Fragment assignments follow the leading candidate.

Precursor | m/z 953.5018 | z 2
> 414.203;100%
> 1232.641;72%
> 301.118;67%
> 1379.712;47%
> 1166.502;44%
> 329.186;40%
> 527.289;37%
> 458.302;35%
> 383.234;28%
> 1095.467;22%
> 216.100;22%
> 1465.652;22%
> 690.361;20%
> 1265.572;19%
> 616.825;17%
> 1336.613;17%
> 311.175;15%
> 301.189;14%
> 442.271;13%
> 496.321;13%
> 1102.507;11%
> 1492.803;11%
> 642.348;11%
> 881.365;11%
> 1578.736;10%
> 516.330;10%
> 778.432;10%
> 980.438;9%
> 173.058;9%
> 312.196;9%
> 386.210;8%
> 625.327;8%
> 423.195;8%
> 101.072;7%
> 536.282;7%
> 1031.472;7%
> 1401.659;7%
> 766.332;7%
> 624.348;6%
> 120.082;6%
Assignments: [(516.330, "y4"), (778.432, "y6"), (1232.641, "y10"), (616.825, "y10 2+"), (1379.712, "y11"), (690.361, "y11 2+"), (1492.803, "y12"), (173.058, "b1"), (301.118, "b2"), (414.203, "b3"), (527.289, "b4"), (386.210, "a3"), (101.072, "imm Q"), (120.082, "imm F")]
Leading candidate: (+43.01)-EQLIFPEIDFDKVNR
Certainty: 90%
Formula: C86H132N22O27
Calculated mass: 1904.9632 Da
Explained intensity: 50%
Bonds covered: 7 of 14
From protein: Large ribosomal subunit protein uL5 (rplE, A0AB35G0G1)
Position in protein: 135-149
Neutral mass: 1904.989 Da

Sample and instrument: The sample: material: bacterial cells; medium: meat simulation medium; time: exponential growth phase. enzyme=trypsin. These are HCD spectra acquired on Q Exactive HF-X.